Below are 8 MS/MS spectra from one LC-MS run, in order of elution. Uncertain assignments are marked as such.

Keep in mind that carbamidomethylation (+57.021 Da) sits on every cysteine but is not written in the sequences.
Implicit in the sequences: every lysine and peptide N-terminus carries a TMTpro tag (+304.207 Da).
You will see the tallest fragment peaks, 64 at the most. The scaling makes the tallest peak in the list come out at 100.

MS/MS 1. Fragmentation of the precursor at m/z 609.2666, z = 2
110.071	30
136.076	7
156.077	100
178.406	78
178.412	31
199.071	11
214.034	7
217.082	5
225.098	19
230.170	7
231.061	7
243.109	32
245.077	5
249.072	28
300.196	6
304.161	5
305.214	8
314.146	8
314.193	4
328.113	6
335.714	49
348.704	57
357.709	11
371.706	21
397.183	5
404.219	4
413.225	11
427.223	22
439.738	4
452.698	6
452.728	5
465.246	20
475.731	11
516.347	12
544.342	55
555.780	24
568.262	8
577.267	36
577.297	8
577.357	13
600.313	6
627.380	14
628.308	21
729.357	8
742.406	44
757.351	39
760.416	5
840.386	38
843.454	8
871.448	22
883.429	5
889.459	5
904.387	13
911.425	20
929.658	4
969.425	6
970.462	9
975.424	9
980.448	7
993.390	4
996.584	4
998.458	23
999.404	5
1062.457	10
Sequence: unidentified

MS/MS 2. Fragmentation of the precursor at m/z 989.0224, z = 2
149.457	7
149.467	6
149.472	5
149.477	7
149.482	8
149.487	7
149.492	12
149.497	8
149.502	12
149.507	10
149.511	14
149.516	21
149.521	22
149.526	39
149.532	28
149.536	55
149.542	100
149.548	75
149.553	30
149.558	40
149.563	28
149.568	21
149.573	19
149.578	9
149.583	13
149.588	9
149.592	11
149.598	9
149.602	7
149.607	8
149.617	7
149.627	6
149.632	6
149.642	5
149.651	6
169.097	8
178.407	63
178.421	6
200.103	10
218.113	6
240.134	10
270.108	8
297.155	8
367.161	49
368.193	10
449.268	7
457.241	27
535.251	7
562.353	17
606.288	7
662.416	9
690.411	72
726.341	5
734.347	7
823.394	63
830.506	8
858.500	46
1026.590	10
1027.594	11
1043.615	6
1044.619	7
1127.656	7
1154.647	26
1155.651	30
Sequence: not identified

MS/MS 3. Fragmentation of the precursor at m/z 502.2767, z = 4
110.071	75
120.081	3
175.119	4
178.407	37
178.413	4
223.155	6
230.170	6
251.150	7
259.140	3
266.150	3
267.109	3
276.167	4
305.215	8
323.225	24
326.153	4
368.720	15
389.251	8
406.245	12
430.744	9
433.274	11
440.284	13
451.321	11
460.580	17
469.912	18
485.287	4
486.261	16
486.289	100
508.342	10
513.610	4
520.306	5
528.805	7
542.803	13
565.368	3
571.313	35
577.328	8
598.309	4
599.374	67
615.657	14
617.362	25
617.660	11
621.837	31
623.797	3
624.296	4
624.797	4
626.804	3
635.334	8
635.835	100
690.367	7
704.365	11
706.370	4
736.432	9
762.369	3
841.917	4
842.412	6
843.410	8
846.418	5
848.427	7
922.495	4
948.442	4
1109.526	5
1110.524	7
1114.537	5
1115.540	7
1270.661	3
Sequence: no confident match

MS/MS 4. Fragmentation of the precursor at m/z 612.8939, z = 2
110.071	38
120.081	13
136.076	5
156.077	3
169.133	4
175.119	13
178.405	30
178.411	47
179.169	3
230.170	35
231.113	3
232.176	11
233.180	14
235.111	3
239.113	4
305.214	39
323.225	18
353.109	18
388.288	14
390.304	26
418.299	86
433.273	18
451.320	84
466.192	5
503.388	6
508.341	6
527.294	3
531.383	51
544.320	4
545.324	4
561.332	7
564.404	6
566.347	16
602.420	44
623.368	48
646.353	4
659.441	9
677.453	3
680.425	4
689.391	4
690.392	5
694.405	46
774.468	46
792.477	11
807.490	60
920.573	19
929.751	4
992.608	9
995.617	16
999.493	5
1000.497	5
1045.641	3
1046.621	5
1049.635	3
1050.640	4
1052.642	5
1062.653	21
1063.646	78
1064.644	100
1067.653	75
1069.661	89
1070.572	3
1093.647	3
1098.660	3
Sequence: no peptide assigned

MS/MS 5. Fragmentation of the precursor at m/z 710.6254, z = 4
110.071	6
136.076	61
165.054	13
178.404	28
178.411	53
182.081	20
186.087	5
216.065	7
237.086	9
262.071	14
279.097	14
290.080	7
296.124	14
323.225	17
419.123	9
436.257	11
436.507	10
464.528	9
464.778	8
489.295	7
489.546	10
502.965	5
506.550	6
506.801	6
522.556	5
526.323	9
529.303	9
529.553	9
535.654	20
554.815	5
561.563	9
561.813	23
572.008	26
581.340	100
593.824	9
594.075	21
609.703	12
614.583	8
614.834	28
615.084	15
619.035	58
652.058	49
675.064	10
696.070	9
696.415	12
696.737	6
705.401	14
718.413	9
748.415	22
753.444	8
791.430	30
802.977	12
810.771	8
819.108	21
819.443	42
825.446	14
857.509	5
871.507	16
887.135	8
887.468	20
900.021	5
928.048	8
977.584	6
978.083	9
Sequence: no peptide assigned

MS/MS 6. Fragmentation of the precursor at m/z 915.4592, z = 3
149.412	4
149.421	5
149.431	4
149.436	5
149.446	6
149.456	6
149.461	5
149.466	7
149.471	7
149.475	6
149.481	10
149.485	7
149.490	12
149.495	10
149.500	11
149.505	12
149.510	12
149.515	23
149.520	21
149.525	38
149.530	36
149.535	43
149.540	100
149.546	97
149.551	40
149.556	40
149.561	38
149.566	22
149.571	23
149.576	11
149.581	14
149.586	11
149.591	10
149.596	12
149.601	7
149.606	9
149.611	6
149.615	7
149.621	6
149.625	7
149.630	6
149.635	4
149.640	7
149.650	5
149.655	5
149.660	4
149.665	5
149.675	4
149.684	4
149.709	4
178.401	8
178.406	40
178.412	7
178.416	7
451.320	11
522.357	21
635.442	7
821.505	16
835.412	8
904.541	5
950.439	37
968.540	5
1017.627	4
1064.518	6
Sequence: unidentified

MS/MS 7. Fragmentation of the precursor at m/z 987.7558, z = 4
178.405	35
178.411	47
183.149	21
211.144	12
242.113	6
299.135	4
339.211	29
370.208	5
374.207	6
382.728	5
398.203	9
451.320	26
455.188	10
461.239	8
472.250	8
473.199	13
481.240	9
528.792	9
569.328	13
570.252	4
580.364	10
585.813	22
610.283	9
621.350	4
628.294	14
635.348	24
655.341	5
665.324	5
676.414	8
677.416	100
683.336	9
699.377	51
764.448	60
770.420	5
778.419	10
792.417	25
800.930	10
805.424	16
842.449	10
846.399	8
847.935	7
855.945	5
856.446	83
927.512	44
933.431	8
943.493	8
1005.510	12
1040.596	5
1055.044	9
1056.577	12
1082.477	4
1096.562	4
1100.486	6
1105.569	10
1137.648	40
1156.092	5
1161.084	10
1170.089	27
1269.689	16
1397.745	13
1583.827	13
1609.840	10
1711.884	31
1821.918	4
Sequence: not identified

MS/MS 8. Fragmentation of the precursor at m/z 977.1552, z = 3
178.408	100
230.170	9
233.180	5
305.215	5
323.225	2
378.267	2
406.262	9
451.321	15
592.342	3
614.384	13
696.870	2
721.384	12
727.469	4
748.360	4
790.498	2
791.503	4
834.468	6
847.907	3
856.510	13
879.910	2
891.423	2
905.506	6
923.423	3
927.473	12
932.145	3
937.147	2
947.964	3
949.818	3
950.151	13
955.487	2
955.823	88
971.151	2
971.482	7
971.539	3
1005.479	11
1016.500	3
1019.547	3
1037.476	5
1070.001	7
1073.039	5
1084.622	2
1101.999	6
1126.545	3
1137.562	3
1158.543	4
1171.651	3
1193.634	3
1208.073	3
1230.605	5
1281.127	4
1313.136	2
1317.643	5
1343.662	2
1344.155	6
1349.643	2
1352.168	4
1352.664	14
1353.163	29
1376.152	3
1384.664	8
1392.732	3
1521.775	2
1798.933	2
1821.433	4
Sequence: no reliable match

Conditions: The origin of the sample is Homo sapiens. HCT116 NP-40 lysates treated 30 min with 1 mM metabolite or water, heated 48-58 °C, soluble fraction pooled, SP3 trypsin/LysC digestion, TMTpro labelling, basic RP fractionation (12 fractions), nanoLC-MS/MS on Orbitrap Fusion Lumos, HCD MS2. Sample details: strain: HCT116; material: cell lysate; extract: soluble fraction after 48-58 °C heat gradient; multiplexed treatments: water control, O-acetyl-ADP-ribose, ADP-ribose, nicotinamide, NAD, AMP (1 mM each). Cleaved with trypsin. The fragmentation method was HCD, and the measurements were made on Orbitrap Fusion Lumos.